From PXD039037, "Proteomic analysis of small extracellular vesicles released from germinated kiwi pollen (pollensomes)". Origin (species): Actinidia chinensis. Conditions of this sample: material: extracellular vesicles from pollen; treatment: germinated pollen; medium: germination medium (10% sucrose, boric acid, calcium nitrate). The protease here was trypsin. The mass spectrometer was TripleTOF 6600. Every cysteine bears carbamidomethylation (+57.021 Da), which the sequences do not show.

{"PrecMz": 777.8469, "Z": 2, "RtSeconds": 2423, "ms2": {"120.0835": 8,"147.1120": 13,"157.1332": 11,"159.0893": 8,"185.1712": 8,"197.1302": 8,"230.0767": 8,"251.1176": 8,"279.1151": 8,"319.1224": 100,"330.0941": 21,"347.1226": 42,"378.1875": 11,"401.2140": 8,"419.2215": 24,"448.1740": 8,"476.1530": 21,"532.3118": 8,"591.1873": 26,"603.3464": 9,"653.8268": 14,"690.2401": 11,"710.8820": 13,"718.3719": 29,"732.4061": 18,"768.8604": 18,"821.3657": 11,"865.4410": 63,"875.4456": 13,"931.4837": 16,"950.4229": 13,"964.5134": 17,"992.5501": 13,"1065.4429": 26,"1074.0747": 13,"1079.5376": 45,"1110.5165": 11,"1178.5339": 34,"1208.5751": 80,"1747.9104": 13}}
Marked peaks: 147.1120 -> y1, 419.2215 -> y4, 532.3118 -> y5, 603.3464 -> y6, 718.3719 -> y7, 865.4410 -> y8, 964.5134 -> y9, 1079.5376 -> y10, 1208.5751 -> y11, 347.1226 -> b2, 476.1530 -> b3, 591.1873 -> b4, 401.2140 -> y4-H2O, 319.1224 -> a2, 120.0835 -> imm(F), 159.0893 -> imm(W)
Likeliest peptide: CWEDVFDAISNAK, very strong, 99%
Modifications: only the fixed ones
Molecular formula: C68H99N17O23S
Calculated mass: 1553.6820 Da
Residues whose order the peaks leave open: C1-W2, S10-A12